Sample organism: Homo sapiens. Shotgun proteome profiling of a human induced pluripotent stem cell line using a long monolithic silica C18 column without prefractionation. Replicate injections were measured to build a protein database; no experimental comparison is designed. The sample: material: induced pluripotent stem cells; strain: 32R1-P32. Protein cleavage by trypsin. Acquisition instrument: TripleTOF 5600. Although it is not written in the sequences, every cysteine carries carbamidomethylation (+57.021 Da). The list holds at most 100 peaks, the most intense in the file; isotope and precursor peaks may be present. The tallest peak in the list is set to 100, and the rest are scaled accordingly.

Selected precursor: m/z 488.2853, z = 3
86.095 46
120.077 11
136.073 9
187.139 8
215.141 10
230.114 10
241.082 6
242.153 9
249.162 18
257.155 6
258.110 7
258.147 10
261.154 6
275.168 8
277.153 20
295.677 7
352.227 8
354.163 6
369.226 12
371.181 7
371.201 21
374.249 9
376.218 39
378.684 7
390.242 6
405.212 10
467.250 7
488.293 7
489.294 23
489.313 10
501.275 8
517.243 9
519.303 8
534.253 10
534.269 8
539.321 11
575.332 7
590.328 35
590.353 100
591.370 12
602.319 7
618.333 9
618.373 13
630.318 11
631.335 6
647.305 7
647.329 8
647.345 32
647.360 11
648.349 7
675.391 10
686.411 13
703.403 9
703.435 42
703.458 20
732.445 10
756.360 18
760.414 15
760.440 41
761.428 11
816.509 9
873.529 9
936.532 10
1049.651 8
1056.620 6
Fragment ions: y2 = 275.168 | y3 = 376.218 | y5 = 590.353 | y5++ = 295.677 | y6 = 703.435 | y6++ = 352.227 | y7 = 816.509 | y11++ = 675.391 | b2 = 277.153 | b3 = 390.242 | b5 = 647.345 | b6 = 760.414 | y2-NH3 = 258.147 | y6-NH3 = 686.411 | b4-NH3 = 501.275 | b5-NH3 = 630.318 | a2 = 249.162 | int. IT = 215.141 | int. TQ = 230.114 | int. QE = 258.110 | int. YLQ = 405.212 | int. YLQE = 534.253 | L/I immonium = 86.095 | Y immonium = 136.073 | b5 13C = 648.349
Leading candidate: LYLQELITITQK
Confidence: 99%
Competing matches: none
Modified residues: none
Molecular formula: C68H115N15O20
Precursor mass error: -7.0 ppm
Explained intensity: 51%
Protein match: Proteasome adapter and scaffold protein ECM29 (ECPAS, Q5VYK3)
Species: Homo sapiens
Neutral mass: 1461.834 Da